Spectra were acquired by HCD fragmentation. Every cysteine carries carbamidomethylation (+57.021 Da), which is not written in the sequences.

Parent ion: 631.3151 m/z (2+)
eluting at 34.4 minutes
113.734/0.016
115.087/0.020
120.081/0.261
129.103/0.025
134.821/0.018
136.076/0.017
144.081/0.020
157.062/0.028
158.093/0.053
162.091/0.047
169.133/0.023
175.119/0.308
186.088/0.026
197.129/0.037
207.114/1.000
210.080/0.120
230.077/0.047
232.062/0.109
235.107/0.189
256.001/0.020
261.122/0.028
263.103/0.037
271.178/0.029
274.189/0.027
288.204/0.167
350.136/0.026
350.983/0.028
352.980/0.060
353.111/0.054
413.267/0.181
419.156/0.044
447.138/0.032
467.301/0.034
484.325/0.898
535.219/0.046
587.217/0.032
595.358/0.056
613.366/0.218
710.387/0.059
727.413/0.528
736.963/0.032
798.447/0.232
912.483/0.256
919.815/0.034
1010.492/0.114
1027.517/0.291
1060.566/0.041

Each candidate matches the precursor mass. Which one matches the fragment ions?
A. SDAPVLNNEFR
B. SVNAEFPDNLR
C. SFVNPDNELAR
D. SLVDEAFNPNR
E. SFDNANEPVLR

Answer: E
Tally of matched b and y ions: 1 for A, 2 for B, 3 for C, 1 for D and 11 for E.

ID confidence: very high
Peak labels: 175.119 (y1); 288.204 (y2); 484.325 (y4); 613.366 (y5); 727.413 (y6); 798.447 (y7); 912.483 (y8); 1027.517 (y9); 235.107 (b2); 350.136 (b3); 535.219 (b5); 158.093 (y1-NH3); 271.178 (y2-NH3); 467.301 (y4-NH3); 595.358 (y5-H2O); 710.387 (y6-NH3); 1010.492 (y9-NH3); 207.114 (a2); 169.133 (internal PV-CO); 186.088 (internal NA); 197.129 (internal PV); 230.077 (internal DN); 263.103 (internal FD); 120.081 (immonium F)